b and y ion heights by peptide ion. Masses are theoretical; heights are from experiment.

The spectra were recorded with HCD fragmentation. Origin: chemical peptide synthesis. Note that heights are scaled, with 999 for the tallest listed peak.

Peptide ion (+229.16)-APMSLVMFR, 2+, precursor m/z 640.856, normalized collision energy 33
mz:175.119 | ab:360 | id:y1
mz:301.207 | ab:999 | id:b1
mz:322.187 | ab:40 | id:y2
mz:398.260 | ab:20 | id:b2
mz:453.228 | ab:40 | id:y3
mz:490.756 | ab:30 | id:y8++
mz:529.301 | ab:40 | id:b3
mz:552.296 | ab:30 | id:y4
mz:616.333 | ab:110 | id:b4
mz:665.380 | ab:30 | id:y5
mz:729.417 | ab:230 | id:b5
mz:752.412 | ab:50 | id:y6
mz:828.485 | ab:210 | id:b6
mz:883.453 | ab:30 | id:y7
mz:959.526 | ab:110 | id:b7
mz:980.506 | ab:529 | id:y8
mz:1106.594 | ab:50 | id:b8

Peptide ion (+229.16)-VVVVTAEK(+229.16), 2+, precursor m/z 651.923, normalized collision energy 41
mz:329.239 | ab:999 | id:b1
mz:376.276 | ab:529 | id:y1
mz:428.307 | ab:919 | id:b2
mz:505.318 | ab:250 | id:y2
mz:527.375 | ab:759 | id:b3
mz:576.355 | ab:330 | id:y3
mz:626.444 | ab:370 | id:b4
mz:677.403 | ab:490 | id:y4
mz:727.492 | ab:160 | id:b5
mz:776.472 | ab:370 | id:y5
mz:798.529 | ab:60 | id:b6
mz:875.540 | ab:260 | id:y6
mz:927.571 | ab:80 | id:b7
mz:974.608 | ab:290 | id:y7

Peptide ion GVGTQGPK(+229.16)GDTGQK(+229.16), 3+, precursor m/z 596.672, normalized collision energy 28
mz:315.166 | ab:48 | id:b4
mz:376.276 | ab:143 | id:y1
mz:443.225 | ab:95 | id:b5
mz:561.356 | ab:143 | id:y3
mz:563.806 | ab:95 | id:b10++
mz:644.885 | ab:380 | id:y8++
mz:662.403 | ab:143 | id:y4
mz:673.396 | ab:999 | id:y9++
mz:737.425 | ab:190 | id:y10++
mz:816.459 | ab:190 | id:y12++
mz:834.452 | ab:95 | id:y6

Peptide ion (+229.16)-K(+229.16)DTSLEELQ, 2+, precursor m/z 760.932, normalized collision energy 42
mz:147.076 | ab:609 | id:y1
mz:260.160 | ab:150 | id:y2
mz:445.771 | ab:689 | id:b4++
mz:502.313 | ab:490 | id:b5++
mz:566.834 | ab:999 | id:b6++
mz:587.428 | ab:100 | id:b1
mz:631.356 | ab:420 | id:b7++
mz:687.898 | ab:20 | id:b8++
mz:702.455 | ab:160 | id:b2
mz:803.503 | ab:50 | id:b3
mz:890.535 | ab:110 | id:b4
mz:1003.619 | ab:70 | id:b5
mz:1132.661 | ab:120 | id:b6
mz:1261.704 | ab:60 | id:b7

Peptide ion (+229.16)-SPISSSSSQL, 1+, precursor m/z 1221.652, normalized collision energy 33
mz:317.202 | ab:999 | id:b1
mz:414.255 | ab:60 | id:b2
mz:527.339 | ab:889 | id:b3
mz:614.371 | ab:659 | id:b4
mz:695.321 | ab:60 | id:y7
mz:701.403 | ab:420 | id:b5
mz:788.435 | ab:390 | id:b6
mz:875.467 | ab:460 | id:b7
mz:905.457 | ab:480 | id:y9
mz:962.499 | ab:350 | id:b8
mz:1090.558 | ab:440 | id:b9

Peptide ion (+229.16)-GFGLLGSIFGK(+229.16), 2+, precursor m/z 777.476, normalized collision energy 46
mz:287.192 | ab:470 | id:b1
mz:376.276 | ab:260 | id:y1
mz:433.297 | ab:400 | id:y2
mz:434.260 | ab:360 | id:b2
mz:491.282 | ab:999 | id:b3
mz:580.366 | ab:330 | id:y3
mz:604.366 | ab:749 | id:b4
mz:693.450 | ab:80 | id:y4
mz:717.450 | ab:240 | id:b5
mz:774.471 | ab:320 | id:b6
mz:780.482 | ab:60 | id:y5
mz:837.503 | ab:160 | id:y6
mz:861.503 | ab:290 | id:b7
mz:950.587 | ab:70 | id:y7
mz:974.587 | ab:40 | id:b8
mz:1120.693 | ab:20 | id:y9
mz:1121.656 | ab:30 | id:b9

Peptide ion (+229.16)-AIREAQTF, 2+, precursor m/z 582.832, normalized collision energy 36
mz:166.086 | ab:777 | id:y1
mz:267.134 | ab:684 | id:y2
mz:301.207 | ab:833 | id:b1
mz:350.221 | ab:351 | id:b4++
mz:385.740 | ab:278 | id:b5++
mz:414.291 | ab:407 | id:b2
mz:449.769 | ab:999 | id:b6++
mz:500.293 | ab:647 | id:b7++
mz:570.393 | ab:92 | id:b3
mz:699.435 | ab:92 | id:b4
mz:751.373 | ab:166 | id:y6
mz:770.472 | ab:314 | id:b5
mz:898.531 | ab:481 | id:b6
mz:999.578 | ab:111 | id:b7

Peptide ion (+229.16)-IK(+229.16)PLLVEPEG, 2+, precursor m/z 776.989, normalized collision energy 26
mz:205.082 | ab:20 | id:y2
mz:302.135 | ab:430 | id:y3
mz:343.254 | ab:10 | id:b1
mz:431.177 | ab:50 | id:y4
mz:512.370 | ab:80 | id:b5++
mz:561.904 | ab:190 | id:b6++
mz:626.426 | ab:999 | id:b7++
mz:674.952 | ab:100 | id:b8++
mz:700.512 | ab:70 | id:b2
mz:739.473 | ab:240 | id:b9++
mz:853.467 | ab:20 | id:y8
mz:910.649 | ab:30 | id:b4
mz:1023.733 | ab:80 | id:b5
mz:1122.802 | ab:170 | id:b6
mz:1210.724 | ab:20 | id:y9
mz:1251.844 | ab:529 | id:b7

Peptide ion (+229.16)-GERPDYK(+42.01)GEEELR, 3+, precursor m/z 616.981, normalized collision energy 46
mz:175.119 | ab:999 | id:y1
mz:286.671 | ab:130 | id:b3++
mz:287.192 | ab:100 | id:b1
mz:288.203 | ab:859 | id:y2
mz:335.198 | ab:20 | id:b4++
mz:392.711 | ab:609 | id:b5++
mz:416.234 | ab:210 | id:b2
mz:417.246 | ab:150 | id:y3
mz:474.243 | ab:40 | id:b6++
mz:546.288 | ab:120 | id:y4
mz:559.296 | ab:60 | id:b7++
mz:572.335 | ab:20 | id:b3
mz:587.806 | ab:70 | id:b8++
mz:652.328 | ab:90 | id:b9++
mz:669.388 | ab:10 | id:b4
mz:675.331 | ab:30 | id:y5
mz:716.849 | ab:40 | id:b10++
mz:717.355 | ab:60 | id:y11++
mz:732.352 | ab:170 | id:y6
mz:781.876 | ab:20 | id:y12++
mz:784.415 | ab:40 | id:b5
mz:837.912 | ab:10 | id:b12++
mz:902.458 | ab:60 | id:y7
mz:947.478 | ab:60 | id:b6
mz:1065.521 | ab:70 | id:y8
mz:1180.548 | ab:20 | id:y9
mz:1277.601 | ab:30 | id:y10

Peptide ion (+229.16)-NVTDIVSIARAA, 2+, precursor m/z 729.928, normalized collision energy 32
mz:344.213 | ab:400 | id:b1
mz:443.282 | ab:200 | id:b2
mz:649.885 | ab:799 | id:b10++
mz:659.356 | ab:999 | id:b4
mz:685.404 | ab:200 | id:b11++
mz:772.440 | ab:200 | id:b5
mz:800.499 | ab:799 | id:y8
mz:871.509 | ab:200 | id:b6
mz:1016.573 | ab:200 | id:y10